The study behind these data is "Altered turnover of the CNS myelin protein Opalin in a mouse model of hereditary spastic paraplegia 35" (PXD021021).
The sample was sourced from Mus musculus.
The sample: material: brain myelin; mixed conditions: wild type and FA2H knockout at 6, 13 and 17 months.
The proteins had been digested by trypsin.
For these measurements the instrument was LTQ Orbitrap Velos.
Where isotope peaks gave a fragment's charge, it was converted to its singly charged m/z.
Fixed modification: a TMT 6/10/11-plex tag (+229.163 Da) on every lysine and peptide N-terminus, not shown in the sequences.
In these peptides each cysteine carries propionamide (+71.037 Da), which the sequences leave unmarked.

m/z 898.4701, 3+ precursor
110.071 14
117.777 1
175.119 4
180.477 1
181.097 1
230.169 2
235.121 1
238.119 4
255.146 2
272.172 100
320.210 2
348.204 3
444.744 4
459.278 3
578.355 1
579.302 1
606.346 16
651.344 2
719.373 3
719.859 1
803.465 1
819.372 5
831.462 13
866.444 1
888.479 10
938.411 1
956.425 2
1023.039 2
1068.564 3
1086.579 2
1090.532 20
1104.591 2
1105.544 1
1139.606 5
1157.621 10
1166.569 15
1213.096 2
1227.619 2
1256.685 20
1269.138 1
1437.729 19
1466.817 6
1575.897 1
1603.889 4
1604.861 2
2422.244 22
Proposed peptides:
- AGTFPQGPTAVPLHPSWAYVDPR, 99%
Molecular formula: C123[13C]4H186N31[15N]O33; Monoisotopic mass: 2692.3965 Da; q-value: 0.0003; Taxon: Mus musculus
Fragment ions:
110.071 14 immonium H
117.777 1 ?
175.119 4 y1
180.477 1 ?
181.097 1 ?
230.169 2 tag ion
235.121 1 int(HP)
238.119 4 ?
255.146 2 y2-NH3
272.172 100 y2
320.210 2 ?
348.204 3 int(PLH)
444.744 4 ?
459.278 3 b3
578.355 1 a4
579.302 1 ?
606.346 16 b4
651.344 2 ?
719.373 3 y12++
719.859 1 ?
803.465 1 a6
819.372 5 ?
831.462 13 b6
866.444 1 ?
888.479 10 b7
938.411 1 ?
956.425 2 ?
1023.039 2 b18++
1068.564 3 b9-H2O
1086.579 2 b9
1090.532 20 y9
1104.591 2 ?
1105.544 1 ?
1139.606 5 b10-H2O
1157.621 10 b10
1166.569 15 ?
1213.096 2 ?
1227.619 2 ?
1256.685 20 b11
1269.138 1 ?
1437.729 19 y12
1466.817 6 b13
1575.897 1 a14
1603.889 4 b14
1604.861 2 ?
2422.244 22 b21